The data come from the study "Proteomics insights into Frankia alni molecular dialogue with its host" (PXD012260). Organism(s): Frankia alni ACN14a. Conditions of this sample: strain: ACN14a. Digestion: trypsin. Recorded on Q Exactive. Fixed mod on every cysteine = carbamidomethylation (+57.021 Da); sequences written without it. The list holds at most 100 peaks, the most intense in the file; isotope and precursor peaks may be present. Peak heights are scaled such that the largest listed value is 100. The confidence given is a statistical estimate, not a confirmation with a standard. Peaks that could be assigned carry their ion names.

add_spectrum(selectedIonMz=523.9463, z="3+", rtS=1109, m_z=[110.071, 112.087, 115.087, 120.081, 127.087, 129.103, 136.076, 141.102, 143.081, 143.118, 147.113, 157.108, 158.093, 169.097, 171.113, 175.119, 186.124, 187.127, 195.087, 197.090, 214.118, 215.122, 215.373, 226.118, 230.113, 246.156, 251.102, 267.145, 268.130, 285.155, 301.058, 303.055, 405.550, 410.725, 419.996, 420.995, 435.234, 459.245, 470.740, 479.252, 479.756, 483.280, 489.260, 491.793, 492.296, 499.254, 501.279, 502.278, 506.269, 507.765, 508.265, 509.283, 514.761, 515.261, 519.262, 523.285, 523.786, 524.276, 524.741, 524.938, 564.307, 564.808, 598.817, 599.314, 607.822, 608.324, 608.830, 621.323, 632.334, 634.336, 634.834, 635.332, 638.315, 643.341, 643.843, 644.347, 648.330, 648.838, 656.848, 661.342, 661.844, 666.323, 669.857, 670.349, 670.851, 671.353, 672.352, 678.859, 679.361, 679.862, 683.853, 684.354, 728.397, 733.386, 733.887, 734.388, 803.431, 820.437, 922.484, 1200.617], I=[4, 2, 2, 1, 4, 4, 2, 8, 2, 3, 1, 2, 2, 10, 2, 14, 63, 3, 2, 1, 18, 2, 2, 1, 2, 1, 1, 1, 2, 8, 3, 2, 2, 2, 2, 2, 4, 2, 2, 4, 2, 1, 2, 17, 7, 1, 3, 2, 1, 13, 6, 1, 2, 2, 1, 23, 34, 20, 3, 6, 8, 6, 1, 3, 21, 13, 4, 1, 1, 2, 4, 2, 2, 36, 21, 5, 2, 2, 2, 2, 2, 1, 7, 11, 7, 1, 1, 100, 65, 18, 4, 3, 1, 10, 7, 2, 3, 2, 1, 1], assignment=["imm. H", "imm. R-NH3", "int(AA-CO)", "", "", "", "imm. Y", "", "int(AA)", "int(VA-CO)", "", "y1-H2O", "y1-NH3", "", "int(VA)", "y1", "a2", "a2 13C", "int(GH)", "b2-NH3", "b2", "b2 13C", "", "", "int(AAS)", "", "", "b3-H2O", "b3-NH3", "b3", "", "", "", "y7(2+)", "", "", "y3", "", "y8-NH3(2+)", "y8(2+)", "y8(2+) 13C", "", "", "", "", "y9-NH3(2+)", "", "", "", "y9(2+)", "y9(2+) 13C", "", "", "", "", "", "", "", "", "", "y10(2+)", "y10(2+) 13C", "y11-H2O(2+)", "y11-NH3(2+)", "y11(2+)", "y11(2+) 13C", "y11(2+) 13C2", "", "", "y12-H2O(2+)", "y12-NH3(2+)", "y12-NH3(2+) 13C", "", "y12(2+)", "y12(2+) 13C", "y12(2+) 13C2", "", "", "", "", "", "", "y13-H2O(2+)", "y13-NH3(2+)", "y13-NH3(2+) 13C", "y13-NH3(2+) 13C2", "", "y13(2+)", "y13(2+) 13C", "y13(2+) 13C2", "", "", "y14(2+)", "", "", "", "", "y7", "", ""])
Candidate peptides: {"NVAASLGHGTARPYR": "99%"}
Explained intensity: 70% | Cleavages seen: 10 of 14 | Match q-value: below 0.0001 | Source protein: FAD-dependent dehydrogenase putative signal peptide (FRAAL4295, Q0RHT6) | Location: 359-373 | Species: Frankia alni | Neutral mass: 1568.817 Da | Order taken from the database: G9-R12, P13-Y14